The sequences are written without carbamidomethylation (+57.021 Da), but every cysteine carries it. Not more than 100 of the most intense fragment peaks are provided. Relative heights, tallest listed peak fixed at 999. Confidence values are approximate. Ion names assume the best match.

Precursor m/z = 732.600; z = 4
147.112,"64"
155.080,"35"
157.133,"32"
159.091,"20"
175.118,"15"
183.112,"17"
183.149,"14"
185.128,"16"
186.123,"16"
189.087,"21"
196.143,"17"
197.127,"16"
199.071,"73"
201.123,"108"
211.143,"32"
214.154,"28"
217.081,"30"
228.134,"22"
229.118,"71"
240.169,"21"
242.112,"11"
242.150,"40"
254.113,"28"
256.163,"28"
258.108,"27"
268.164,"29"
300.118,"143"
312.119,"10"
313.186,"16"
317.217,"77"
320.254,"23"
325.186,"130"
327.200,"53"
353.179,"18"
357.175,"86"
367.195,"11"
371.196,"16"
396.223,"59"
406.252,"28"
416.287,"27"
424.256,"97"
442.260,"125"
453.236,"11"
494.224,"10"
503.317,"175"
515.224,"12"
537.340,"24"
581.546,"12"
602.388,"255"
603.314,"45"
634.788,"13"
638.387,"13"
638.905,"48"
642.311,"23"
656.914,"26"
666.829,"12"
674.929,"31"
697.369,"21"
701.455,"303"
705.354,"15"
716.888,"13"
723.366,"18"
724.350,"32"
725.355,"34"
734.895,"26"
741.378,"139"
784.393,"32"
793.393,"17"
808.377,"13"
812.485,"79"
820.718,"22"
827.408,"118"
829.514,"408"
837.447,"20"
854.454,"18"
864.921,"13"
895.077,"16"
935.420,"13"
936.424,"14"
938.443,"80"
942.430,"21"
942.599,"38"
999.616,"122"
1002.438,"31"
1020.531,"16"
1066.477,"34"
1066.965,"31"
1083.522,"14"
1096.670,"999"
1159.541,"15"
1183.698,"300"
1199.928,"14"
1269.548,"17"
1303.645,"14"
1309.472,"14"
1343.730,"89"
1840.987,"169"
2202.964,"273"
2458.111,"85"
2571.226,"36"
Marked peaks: 2202.964: y_18, 827.408: y_7, 201.123: a_2, 357.175: b_3, 2458.111: y_21, 229.118: b_2, 603.314: y_5, 2571.226: y_22, 1066.477: y_17²⁺, 1002.438: y_16²⁺, 942.430: y_8, 175.118: y_1, 634.788: y_10²⁺, 453.236: b_4-NH3
Sequences that fit: {"VEQIAAIAQELNELDYYDSHNVNTR with a sodium ion in place of a proton (+21.982 Da) (unlocalised)": 0.40}
Observed mass: 2926.371 Da

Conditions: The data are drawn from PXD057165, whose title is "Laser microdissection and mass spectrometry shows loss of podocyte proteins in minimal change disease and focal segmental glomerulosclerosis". This sample is of Homo sapiens origin. Observational proteomic study comparing podocyte proteins in laser-microdissected glomeruli from kidney biopsies of adults with minimal change disease and primary focal segmental glomerulosclerosis against membranous nephropathy (proteinuric control) and time-zero kidney transplant biopsies (nonproteinuric control). Each case was processed and analysed separately by label-free LC-MS/MS. Experimental condition: material: kidney glomeruli (laser-microdissected, FFPE biopsy); clinical group: control (time zero kidney transplant). Cleaved with trypsin. MS/MS acquired on Q Exactive.